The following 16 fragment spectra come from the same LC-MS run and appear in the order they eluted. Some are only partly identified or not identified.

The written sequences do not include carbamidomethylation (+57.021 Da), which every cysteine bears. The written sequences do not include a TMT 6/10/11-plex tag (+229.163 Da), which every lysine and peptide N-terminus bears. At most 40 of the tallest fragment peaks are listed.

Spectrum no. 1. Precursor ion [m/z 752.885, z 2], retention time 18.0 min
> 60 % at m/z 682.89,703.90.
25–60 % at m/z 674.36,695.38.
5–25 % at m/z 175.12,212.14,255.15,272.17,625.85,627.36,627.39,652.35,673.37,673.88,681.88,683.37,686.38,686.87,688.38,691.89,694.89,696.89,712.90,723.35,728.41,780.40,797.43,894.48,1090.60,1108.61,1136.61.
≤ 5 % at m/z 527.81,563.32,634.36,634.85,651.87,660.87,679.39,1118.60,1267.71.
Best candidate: S[+79.9663]SPVPYHRPR
Confidence: 30%
Not ruled out: SS[+79.9663]PVPYHRPR [30%]
Too few site-determining ions to place the modification firmly.
Precursor neutral mass: 1503.755 Da
Assignments, taking the likeliest candidate: 175.12 -> y1 | 272.17 -> y2 | 728.41 -> y5 | 1108.61 -> y9 | 255.15 -> y2-17 | 1090.60 -> y9-18 | 679.39 -> b5-98 | 703.90 -> precursor-98^2

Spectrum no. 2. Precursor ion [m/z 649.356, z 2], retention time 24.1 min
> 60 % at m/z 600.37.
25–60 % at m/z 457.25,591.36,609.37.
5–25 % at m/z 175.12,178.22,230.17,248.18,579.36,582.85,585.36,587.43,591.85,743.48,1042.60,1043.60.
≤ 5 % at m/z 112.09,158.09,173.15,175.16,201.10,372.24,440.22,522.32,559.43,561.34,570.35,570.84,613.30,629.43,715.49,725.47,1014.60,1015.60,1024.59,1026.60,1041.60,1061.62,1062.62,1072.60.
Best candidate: KSS[+79.9663]PGQR
Confidence: 60%
Precursor neutral mass: 1296.697 Da
Assignments: 175.12 -> y1 | 457.25 -> y4 | 587.43 -> b1 | 158.09 -> y1-17 | 440.22 -> y4-17 | 613.30 -> y6-98 | 743.48 -> b3-98 | 559.43 -> a1 | 600.37 -> precursor-98^2 | 112.09 -> R-17 immonium | 230.17 -> tag ion

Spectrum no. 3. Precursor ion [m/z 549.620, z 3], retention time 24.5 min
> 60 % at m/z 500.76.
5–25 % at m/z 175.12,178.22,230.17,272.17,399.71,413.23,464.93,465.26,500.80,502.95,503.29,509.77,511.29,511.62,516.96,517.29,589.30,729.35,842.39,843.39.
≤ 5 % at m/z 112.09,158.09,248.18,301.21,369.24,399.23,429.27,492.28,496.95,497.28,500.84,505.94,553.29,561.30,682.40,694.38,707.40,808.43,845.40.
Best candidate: AQAWSRDIAEDR
Confidence: 70%
Precursor neutral mass: 1645.838 Da
Assignments: 175.12 -> y1 | 301.21 -> b1 | 429.27 -> b2 | 465.26 -> b6^2 | 158.09 -> y1-17 | 112.09 -> R-17 immonium | 230.17 -> tag ion

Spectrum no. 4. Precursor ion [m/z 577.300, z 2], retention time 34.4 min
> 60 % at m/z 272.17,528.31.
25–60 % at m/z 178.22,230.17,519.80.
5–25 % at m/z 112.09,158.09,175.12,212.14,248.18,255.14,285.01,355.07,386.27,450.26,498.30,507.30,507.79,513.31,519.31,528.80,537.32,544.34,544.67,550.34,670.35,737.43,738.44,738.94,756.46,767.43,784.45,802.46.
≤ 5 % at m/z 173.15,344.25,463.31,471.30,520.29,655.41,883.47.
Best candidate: RLSS[+79.9663]EPR
Confidence: 55%
Not ruled out: RLS[+79.9663]SEPR [20%]
Too few site-determining ions to place the modification firmly.
Precursor neutral mass: 1152.585 Da
Assignments, taking the likeliest candidate: 175.12 -> y1 | 272.17 -> y2 | 386.27 -> b1 | 158.09 -> y1-17 | 255.14 -> y2-17 | 670.35 -> y6-98 | 655.41 -> b4-98 | 784.45 -> b5-98 | 528.31 -> precursor-98^2 | 112.09 -> R-17 immonium | 230.17 -> tag ion

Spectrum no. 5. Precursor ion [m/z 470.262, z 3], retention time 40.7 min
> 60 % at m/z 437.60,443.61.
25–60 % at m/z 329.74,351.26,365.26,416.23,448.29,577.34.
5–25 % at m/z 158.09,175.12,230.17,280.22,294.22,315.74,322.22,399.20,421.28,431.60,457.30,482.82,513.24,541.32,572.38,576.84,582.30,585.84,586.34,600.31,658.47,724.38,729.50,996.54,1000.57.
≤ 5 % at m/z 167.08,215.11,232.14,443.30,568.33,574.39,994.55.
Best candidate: KAAPS[+79.9663]PSGR
Confidence: 99%
Monoisotopic mass: 1407.7641 Da; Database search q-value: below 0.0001; Precursor neutral mass: 1407.764 Da
Assignments: 175.12 -> y1 | 232.14 -> y2 | 416.23 -> y4 | 294.22 -> b1^2 | 658.47 -> b2 | 329.74 -> b2^2 | 729.50 -> b3 | 365.26 -> b3^2 | 158.09 -> y1-17 | 215.11 -> y2-17 | 399.20 -> y4-17 | 582.30 -> y6-98 | 724.38 -> y8-98 | 448.29 -> b5-98^2 | 437.60 -> precursor-98^3 | 230.17 -> tag ion

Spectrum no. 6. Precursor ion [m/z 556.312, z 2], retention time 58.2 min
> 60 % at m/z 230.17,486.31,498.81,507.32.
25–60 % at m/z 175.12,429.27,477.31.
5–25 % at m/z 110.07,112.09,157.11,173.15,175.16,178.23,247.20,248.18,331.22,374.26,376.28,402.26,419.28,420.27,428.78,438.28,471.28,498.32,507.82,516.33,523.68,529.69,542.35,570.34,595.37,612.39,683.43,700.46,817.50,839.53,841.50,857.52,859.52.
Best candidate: TAS[+79.9663]VLRR
Confidence: 95%
Monoisotopic mass: 1110.6113 Da; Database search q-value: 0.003; Precursor neutral mass: 1110.609 Da
Assignments: 175.12 -> y1 | 331.22 -> b1 | 402.26 -> b2 | 157.11 -> y1-18 | 612.39 -> y5-98 | 471.28 -> b3-98 | 570.34 -> b4-98 | 683.43 -> b5-98 | 839.53 -> b6-98 | 420.27 -> b6-98^2 | 374.26 -> a2 | 507.32 -> precursor-98^2 | 112.09 -> R-17 immonium | 230.17 -> tag ion

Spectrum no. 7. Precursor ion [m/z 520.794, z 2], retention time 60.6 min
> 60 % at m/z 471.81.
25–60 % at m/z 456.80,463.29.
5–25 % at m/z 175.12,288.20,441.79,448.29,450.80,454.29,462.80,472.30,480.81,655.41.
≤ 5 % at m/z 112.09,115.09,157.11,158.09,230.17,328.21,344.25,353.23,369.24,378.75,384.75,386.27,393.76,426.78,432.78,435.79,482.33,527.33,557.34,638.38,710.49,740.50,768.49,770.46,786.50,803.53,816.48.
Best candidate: AIHSNNR
Confidence: 40%
Precursor neutral mass: 1039.573 Da
Assignments: 175.12 -> y1 | 638.38 -> b4 | 157.11 -> y1-18 | 158.09 -> y1-17 | 112.09 -> R-17 immonium | 230.17 -> tag ion

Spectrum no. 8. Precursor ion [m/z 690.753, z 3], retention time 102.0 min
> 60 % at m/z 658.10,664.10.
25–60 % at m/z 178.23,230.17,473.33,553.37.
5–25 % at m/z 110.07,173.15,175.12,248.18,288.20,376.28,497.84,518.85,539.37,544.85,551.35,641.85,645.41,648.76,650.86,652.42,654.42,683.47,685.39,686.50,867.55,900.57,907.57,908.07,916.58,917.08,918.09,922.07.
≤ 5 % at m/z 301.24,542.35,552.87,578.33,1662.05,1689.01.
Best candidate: VKPPRS[+79.9663]PSPLPK
Confidence: 99%
Monoisotopic mass: 2069.2371 Da; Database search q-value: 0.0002; Precursor neutral mass: 2069.237 Da
Assignments: 376.28 -> y1 | 473.33 -> y2 | 683.47 -> y4 | 867.55 -> y6 | 686.50 -> b2 | 518.85 -> b5^2 | 553.37 -> b6-98^2 | 645.41 -> b8-98^2 | 685.39 -> b8-18^2 | 301.24 -> a1 | 658.10 -> precursor-98^3 | 230.17 -> tag ion

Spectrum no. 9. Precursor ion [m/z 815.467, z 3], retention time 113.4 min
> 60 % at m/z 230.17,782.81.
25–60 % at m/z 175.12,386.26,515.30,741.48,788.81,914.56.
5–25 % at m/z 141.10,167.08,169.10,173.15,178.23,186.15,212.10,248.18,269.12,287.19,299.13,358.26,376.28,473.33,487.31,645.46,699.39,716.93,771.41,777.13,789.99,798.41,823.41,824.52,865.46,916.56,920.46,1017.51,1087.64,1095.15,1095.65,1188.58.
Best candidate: GVEPSPS[+79.9663]PIKPGDIKR
Confidence: 99%
Monoisotopic mass: 2443.3808 Da; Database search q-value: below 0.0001; Precursor neutral mass: 2443.379 Da
Assignments: 175.12 -> y1 | 645.46 -> y3 | 914.56 -> y6 | 741.48 -> y9^2 | 287.19 -> b1 | 386.26 -> b2 | 515.30 -> b3 | 699.39 -> b5 | 824.52 -> y11-98^2 | 916.56 -> y13-98^2 | 865.46 -> b7-98 | 716.93 -> b10-98^2 | 358.26 -> a2 | 487.31 -> a3 | 782.81 -> precursor-98^3 | 230.17 -> tag ion

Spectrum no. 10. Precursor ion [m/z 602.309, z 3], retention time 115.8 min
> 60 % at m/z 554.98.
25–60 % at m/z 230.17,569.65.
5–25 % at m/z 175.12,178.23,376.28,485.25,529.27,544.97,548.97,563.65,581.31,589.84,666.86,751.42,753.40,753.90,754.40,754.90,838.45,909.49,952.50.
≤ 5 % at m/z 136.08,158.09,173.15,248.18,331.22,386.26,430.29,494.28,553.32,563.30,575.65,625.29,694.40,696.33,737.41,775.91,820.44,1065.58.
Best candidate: TYSLGSALRPSTS[+79.9663]R
Confidence: 40%
Not ruled out: TYSLGSALRPS[+79.9663]TSR [40%]; TYSLGSALRPST[+79.9663]SR [20%]
Too few site-determining ions to place the modification firmly.
Precursor neutral mass: 1803.905 Da
Assignments, taking the likeliest candidate: 175.12 -> y1 | 331.22 -> b1 | 494.28 -> b2 | 581.31 -> b3 | 694.40 -> b4 | 751.42 -> b5 | 838.45 -> b6 | 909.49 -> b7 | 589.84 -> b9^2 | 158.09 -> y1-17 | 529.27 -> y5-98 | 563.30 -> b3-18 | 820.44 -> b6-18 | 553.32 -> a3 | 569.65 -> precursor-98^3 | 136.08 -> Y immonium | 230.17 -> tag ion

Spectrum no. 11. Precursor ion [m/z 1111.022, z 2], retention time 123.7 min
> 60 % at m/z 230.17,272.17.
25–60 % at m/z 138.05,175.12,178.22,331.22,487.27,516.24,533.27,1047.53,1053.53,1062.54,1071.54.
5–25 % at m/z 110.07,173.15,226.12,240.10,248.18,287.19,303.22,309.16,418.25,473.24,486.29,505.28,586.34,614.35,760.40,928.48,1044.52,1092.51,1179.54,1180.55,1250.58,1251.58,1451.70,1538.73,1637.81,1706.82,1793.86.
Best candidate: TSSVS[+79.9663]SLASACTGGIPSSSR
Confidence: 60%
Not ruled out: TSSVSS[+79.9663]LASACTGGIPSSSR [20%]; TSS[+79.9663]VSSLASACTGGIPSSSR [10%]
Too few site-determining ions to place the modification firmly.
Precursor neutral mass: 2220.029 Da
Assignments, taking the likeliest candidate: 175.12 -> y1 | 533.27 -> y5 | 760.40 -> y8 | 1092.51 -> y11 | 1179.54 -> y12 | 1250.58 -> y13 | 331.22 -> b1 | 418.25 -> b2 | 505.28 -> b3 | 516.24 -> y5-17 | 487.27 -> b3-18 | 586.34 -> b4-18 | 303.22 -> a1 | 230.17 -> tag ion | 1180.55 -> y12 isotope

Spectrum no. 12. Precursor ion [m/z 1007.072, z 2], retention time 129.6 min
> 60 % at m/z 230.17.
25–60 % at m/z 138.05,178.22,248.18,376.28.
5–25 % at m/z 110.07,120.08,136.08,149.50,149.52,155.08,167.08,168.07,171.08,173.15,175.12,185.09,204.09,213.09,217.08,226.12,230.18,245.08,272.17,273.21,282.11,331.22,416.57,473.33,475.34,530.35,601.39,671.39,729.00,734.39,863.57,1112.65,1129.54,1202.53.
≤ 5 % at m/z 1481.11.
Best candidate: TKKFT[+79.9663]S[+79.9663]PK
Confidence: 35%
Not ruled out: T[+79.9663]KKFTS[+79.9663]PK [10%]
Too few site-determining ions to place the modification firmly.
Precursor neutral mass: 2012.129 Da
Assignments, taking the likeliest candidate: 376.28 -> y1 | 473.33 -> y2 | 331.22 -> b1 | 120.08 -> F immonium | 230.17 -> tag ion

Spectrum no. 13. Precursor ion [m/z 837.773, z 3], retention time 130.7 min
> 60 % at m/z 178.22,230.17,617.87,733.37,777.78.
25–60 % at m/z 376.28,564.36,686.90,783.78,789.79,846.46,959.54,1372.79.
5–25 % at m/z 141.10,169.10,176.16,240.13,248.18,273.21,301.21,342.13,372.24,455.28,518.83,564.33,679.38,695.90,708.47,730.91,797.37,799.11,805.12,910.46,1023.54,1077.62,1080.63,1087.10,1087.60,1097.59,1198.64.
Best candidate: AAM[+15.9949]YDIISS[+79.9663]PTKDSTK
Confidence: 75%
Not ruled out: AAM[+15.9949]YDIIS[+79.9663]SPTKDSTK [20%]
Too few site-determining ions to place the modification firmly.
Precursor neutral mass: 2510.297 Da
Assignments, taking the likeliest candidate: 376.28 -> y1 | 564.36 -> y3 | 679.38 -> y4 | 518.83 -> y5^2 | 617.87 -> y7^2 | 301.21 -> b1 | 372.24 -> b2 | 797.37 -> b5 | 910.46 -> b6 | 1023.54 -> b7 | 695.90 -> y9-98^2 | 455.28 -> b3-64 | 733.37 -> b5-64 | 846.46 -> b6-64 | 959.54 -> b7-64 | 273.21 -> a1 | 805.12 -> precursor-98^3 | 230.17 -> tag ion

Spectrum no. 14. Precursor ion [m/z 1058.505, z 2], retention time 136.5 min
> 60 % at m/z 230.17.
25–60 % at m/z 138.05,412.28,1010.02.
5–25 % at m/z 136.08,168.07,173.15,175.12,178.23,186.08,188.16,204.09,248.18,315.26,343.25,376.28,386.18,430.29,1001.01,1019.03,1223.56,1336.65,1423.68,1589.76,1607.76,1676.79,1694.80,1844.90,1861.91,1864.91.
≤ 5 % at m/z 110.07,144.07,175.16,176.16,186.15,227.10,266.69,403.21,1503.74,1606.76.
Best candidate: IS[+79.9663]PSSLSNNYNNINNR
Confidence: 80%
Precursor neutral mass: 2114.995 Da
Assignments: 175.12 -> y1 | 403.21 -> y3 | 1606.76 -> y14 | 343.25 -> b1 | 386.18 -> y3-17 | 1589.76 -> y14-17 | 412.28 -> b2-98 | 315.26 -> a1 | 136.08 -> Y immonium | 230.17 -> tag ion

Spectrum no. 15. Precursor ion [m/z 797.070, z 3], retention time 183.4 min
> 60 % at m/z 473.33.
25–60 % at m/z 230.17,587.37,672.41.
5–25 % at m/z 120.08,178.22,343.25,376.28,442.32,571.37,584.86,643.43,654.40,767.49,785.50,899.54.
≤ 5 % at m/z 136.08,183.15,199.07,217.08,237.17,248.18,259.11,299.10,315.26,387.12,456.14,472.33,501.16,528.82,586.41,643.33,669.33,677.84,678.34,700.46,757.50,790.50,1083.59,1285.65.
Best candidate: IVETINS[+79.9663]DSDSEFGIPK
Confidence: 60%
Not ruled out: IVETINSDS[+79.9663]DSEFGIPK [35%]
Too few site-determining ions to place the modification firmly.
Precursor neutral mass: 2388.188 Da
Assignments, taking the likeliest candidate: 376.28 -> y1 | 473.33 -> y2 | 237.17 -> y2^2 | 586.41 -> y3 | 643.43 -> y4 | 790.50 -> y5 | 343.25 -> b1 | 442.32 -> b2 | 571.37 -> b3 | 672.41 -> b4 | 785.50 -> b5 | 899.54 -> b6 | 654.40 -> b4-18 | 767.49 -> b5-18 | 1083.59 -> b8-98 | 1285.65 -> b10-98 | 315.26 -> a1 | 757.50 -> a5 | 199.07 -> int. SE-18 | 217.08 -> int. SE | 120.08 -> F immonium | 230.17 -> tag ion

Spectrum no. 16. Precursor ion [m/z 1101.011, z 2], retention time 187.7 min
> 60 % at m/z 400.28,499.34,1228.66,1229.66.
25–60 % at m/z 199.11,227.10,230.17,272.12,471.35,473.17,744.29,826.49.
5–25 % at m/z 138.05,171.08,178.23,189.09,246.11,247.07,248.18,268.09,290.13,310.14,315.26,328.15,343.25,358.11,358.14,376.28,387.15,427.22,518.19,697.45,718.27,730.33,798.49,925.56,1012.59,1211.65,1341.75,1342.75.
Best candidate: LGVPTEVSTDIPEMDTS[+79.9663]T
Confidence: 55%
Not ruled out: LGVPTEVSTDIPEMDT[+79.9663]ST [35%]
Too few site-determining ions to place the modification firmly.
Precursor neutral mass: 2200.007 Da
Assignments, taking the likeliest candidate: 343.25 -> b1 | 400.28 -> b2 | 499.34 -> b3 | 697.45 -> b5 | 826.49 -> b6 | 925.56 -> b7 | 1012.59 -> b8 | 1228.66 -> b10 | 1341.75 -> b11 | 189.09 -> y2-98 | 290.13 -> y3-98 | 315.26 -> a1 | 471.35 -> a3 | 798.49 -> a6 | 199.11 -> int. PT | 227.10 -> int. PE | 247.07 -> int. MD | 310.14 -> int. PTE-18 | 328.15 -> int. PTE | 358.14 -> int. PEM | 427.22 -> int. VPTE | 473.17 -> int. PEMD | 230.17 -> tag ion | 1229.66 -> b10 isotope | 1342.75 -> b11 isotope

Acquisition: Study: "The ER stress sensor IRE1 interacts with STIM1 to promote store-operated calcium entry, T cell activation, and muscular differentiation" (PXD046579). Sample source (organism): Mus musculus. Sample conditions: strain: mouse embryonic fibroblasts; material: cells; medium: 25 mM glucose medium; extract: Fe-NTA phosphopeptide enrichment; mixed genotypes: IRE1 knockout and IRE1 knockout with IRE1-HA re-expression. Digested with trypsin. Run on Orbitrap Fusion Lumos, fragmented with HCD.